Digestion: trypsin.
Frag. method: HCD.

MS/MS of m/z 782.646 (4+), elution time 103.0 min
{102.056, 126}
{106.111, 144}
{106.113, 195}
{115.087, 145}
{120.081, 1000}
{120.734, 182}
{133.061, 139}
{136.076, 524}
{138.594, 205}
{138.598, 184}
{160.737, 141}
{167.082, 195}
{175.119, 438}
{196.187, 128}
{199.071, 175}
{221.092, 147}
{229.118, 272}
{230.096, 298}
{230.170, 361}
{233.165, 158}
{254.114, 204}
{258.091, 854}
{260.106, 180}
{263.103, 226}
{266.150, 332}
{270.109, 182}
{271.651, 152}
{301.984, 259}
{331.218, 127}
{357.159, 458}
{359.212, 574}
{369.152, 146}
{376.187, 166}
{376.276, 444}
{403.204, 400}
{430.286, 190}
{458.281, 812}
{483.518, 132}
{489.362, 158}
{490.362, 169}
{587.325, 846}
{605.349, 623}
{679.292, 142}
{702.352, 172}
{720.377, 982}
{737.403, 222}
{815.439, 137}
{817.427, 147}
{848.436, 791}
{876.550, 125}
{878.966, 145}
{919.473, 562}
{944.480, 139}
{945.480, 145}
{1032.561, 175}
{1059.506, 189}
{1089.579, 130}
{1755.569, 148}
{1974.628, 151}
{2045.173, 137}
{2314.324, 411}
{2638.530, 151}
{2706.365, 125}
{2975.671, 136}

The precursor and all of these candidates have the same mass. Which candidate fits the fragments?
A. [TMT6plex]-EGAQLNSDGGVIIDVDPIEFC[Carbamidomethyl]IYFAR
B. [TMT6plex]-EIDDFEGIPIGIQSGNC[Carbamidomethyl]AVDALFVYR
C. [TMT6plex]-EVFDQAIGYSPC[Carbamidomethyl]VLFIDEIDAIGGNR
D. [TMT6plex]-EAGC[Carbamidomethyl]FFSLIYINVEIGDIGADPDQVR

C

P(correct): 99%
Peak identities: imm(E) at 102.056; imm(F) at 120.081; imm(Y) at 136.076; y1 at 175.119; internal GY at 221.092; internal ID at 229.118; internal PC[Carbamidomethyl]-CO at 230.096; cleaved tag at 230.170; internal PC[Carbamidomethyl] at 258.091; internal C[Carbamidomethyl]V at 260.106; internal FD at 263.103; a1 at 331.218; internal PC[Carbamidomethyl]V at 357.159; b1 at 359.212; internal FID at 376.187; y4 at 403.204; a2 at 430.286; b2 at 458.281; y6 at 587.325; b3 at 605.349; y7 at 702.352; b4 at 720.377; y8 at 815.439; b5 at 848.436; b6 at 919.473; y9 at 944.480; y9 iso1 at 945.480; b7 at 1032.561; y10 at 1059.506; b8 at 1089.579